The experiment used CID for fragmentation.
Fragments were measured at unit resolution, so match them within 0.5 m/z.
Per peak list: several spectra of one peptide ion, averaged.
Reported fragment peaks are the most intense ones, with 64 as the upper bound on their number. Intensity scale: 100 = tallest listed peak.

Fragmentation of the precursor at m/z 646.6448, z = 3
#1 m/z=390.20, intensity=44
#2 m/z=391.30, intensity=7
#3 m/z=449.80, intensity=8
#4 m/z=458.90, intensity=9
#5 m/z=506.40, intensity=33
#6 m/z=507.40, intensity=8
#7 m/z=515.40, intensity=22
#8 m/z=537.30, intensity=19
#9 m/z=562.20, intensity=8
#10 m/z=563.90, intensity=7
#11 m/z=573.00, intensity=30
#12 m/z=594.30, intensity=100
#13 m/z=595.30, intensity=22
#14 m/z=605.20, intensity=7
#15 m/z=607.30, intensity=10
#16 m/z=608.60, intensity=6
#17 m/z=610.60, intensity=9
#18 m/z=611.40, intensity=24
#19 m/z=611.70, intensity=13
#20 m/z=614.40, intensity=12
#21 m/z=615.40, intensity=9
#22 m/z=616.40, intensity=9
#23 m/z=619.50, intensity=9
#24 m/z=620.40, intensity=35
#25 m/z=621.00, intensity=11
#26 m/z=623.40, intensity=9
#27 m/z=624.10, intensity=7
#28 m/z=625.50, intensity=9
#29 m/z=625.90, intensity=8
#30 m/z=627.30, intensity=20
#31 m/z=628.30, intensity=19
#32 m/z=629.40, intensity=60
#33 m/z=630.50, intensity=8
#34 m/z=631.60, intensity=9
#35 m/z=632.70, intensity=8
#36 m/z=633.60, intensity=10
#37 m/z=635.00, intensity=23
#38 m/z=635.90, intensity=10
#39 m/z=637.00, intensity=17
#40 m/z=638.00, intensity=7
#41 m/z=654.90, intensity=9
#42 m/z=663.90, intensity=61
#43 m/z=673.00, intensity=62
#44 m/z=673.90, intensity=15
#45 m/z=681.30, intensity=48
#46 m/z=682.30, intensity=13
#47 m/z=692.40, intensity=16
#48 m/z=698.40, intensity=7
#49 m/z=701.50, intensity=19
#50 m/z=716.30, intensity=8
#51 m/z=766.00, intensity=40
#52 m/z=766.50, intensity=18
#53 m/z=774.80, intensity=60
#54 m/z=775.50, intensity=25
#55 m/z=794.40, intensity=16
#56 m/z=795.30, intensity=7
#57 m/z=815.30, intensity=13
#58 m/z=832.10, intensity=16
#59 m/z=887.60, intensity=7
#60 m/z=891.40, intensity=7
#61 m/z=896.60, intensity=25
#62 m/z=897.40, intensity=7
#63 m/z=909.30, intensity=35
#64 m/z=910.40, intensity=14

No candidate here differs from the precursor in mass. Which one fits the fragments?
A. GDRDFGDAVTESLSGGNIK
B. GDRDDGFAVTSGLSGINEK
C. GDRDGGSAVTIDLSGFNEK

Select C (GDRDGGSAVTIDLSGFNEK).

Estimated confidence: almost certain
Assignments: 390.20 = y3, 391.30 = y3 isotope, 458.90 = b10²⁺, 506.40 = b11-H2O²⁺, 515.40 = b11²⁺, 537.30 = y4, 562.20 = y10²⁺, 563.90 = b12-H2O²⁺, 573.00 = b12²⁺, 594.30 = y5, 595.30 = y5 isotope, 620.40 = b13-H2O²⁺, 629.40 = b13²⁺, 663.90 = b14-H2O²⁺, 673.00 = b14²⁺, 681.30 = y6, 682.30 = y6 isotope, 701.50 = b15²⁺, 716.30 = b8, 766.00 = b16-H2O²⁺, 774.80 = b16²⁺, 794.40 = y7, 795.30 = y7 isotope, 815.30 = b9, 832.10 = b17²⁺, 887.60 = b18-H2O²⁺, 891.40 = y8-H2O, 896.60 = b18²⁺, 909.30 = y8, 910.40 = y8 isotope